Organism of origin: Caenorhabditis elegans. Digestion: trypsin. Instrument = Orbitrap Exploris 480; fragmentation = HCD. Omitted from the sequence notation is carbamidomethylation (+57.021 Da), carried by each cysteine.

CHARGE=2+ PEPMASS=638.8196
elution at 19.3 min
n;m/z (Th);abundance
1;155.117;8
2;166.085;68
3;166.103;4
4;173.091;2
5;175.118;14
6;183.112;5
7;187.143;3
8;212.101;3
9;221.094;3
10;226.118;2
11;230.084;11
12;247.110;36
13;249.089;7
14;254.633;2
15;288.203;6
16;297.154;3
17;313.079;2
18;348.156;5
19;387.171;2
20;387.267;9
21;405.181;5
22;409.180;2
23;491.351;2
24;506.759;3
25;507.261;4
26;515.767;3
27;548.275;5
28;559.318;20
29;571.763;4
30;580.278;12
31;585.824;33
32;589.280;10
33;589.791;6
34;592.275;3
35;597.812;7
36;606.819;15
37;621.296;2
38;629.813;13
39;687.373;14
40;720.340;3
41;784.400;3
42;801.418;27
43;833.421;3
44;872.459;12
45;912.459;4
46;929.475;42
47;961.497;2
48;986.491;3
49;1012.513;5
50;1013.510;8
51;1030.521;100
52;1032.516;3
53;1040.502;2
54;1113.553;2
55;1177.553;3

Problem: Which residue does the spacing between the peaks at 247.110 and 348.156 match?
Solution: It works out to 101.046, which fits threonine (T) (residue mass 101.048).

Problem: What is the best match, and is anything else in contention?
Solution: VM(+15.99)TGANQGDVLR (99%)

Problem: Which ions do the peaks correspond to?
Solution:
ion	m/z
y1	175.118
b2-CH4SO	183.112
internal M(+15.99)T-CO	221.094
b2	247.110
internal M(+15.99)T	249.089
y2	288.203
b3	348.156
b4-H2O	387.171
y3	387.267
b4	405.181
y10-H2O++	506.759
y10-NH3++	507.261
y10++	515.767
y5	559.318
y11-H2O++	580.278
y11++	589.280
precursor-CH4SO++	606.819
precursor-H2O++	629.813
y6	687.373
y7-NH3	784.400
y7	801.418
y8	872.459
y9-NH3	912.459
y9	929.475
y10-H2O	1012.513
y10-NH3	1013.510
y10	1030.521
y11-CH4SO	1113.553
y11	1177.553